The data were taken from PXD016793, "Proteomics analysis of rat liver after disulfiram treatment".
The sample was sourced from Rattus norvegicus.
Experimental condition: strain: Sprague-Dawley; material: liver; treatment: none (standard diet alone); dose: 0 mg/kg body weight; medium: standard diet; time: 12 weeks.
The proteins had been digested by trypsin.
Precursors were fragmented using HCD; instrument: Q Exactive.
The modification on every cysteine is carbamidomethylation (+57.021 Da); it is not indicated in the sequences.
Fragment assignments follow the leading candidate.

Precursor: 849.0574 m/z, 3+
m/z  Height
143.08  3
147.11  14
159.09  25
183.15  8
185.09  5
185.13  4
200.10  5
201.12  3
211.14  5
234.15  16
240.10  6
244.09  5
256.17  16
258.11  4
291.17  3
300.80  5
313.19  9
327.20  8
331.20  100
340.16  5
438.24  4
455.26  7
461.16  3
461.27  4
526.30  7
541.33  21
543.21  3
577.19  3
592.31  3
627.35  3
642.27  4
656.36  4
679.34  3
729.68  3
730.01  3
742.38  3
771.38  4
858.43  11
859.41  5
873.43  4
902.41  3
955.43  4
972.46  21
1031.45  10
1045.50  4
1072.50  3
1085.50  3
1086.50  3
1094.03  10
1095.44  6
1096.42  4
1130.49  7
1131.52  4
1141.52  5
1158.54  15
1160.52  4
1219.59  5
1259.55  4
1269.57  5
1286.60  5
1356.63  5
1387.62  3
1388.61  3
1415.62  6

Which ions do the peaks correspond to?
m/z 147.11: y1
m/z 234.15: y2
m/z 331.20: y3
m/z 541.33: y5
m/z 656.36: y6
m/z 771.38: y7
m/z 858.43: y8
m/z 972.46: y9
m/z 1158.54: y10
m/z 1286.60: y11
m/z 143.08: b2
m/z 256.17: b3
m/z 327.20: b4
m/z 455.26: b5
m/z 526.30: b6
m/z 627.35: b7
m/z 742.38: b8
m/z 902.41: b9
m/z 1031.45: b10
m/z 1259.55: b12
m/z 1387.62: b13
m/z 313.19: y3-H2O
m/z 955.43: y9-NH3
m/z 1141.52: y10-NH3
m/z 1269.57: y11-NH3
m/z 438.24: b5-NH3
m/z 183.15: internal-PI-CO
m/z 185.09: internal-PS
m/z 185.13: internal-AL
m/z 200.10: internal-AQ
m/z 211.14: internal-PI
m/z 240.10: internal-EQ-H2O
m/z 258.11: internal-EQ
m/z 159.09: immonium W

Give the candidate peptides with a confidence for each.
AALAQATDCEVEQWNSDDPIPSK
Conf.: almost certain

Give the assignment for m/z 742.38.
The peak at m/z 742.38 comes from b8, that is, the first 8 residues (AALAQATD), charge 1+.

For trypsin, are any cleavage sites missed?
Missed sites: 0.